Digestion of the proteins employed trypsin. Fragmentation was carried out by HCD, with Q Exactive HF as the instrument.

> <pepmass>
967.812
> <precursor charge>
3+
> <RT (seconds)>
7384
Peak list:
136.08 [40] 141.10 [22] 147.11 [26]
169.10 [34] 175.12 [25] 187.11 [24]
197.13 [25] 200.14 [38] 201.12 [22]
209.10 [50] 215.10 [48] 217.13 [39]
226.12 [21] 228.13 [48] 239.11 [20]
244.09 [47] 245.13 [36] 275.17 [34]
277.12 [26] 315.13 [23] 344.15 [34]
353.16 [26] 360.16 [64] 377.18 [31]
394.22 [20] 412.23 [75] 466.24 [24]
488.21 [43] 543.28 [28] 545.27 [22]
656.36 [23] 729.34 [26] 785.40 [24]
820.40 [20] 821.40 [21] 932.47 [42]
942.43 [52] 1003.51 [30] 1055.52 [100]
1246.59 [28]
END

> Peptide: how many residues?
Length: 25 residues.

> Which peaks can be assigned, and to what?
{"147.11": "y1", "275.17": "y3", "412.23": "y4", "656.36": "y6", "785.40": "y7", "932.47": "y8", "1003.51": "y9", "1246.59": "y11", "215.10": "b2", "344.15": "b3", "942.43": "b8", "1055.52": "b9", "394.22": "y4-H2O", "187.11": "a2", "200.14": "internal NL-CO", "201.12": "internal VT", "209.10": "internal HA", "217.13": "internal PF-CO", "228.13": "internal NL", "239.11": "internal TH", "244.09": "internal DQ", "245.13": "internal PF", "277.12": "internal EF", "315.13": "internal NEA", "353.16": "internal THN", "360.16": "internal PFD", "466.24": "internal THNL", "488.21": "internal PFDQ"}

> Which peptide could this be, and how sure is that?
VDEFVTHNLPFDQINEAFELMHAGK
Reliability: confident
Lower-ranked matches: none

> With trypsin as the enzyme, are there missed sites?
Zero.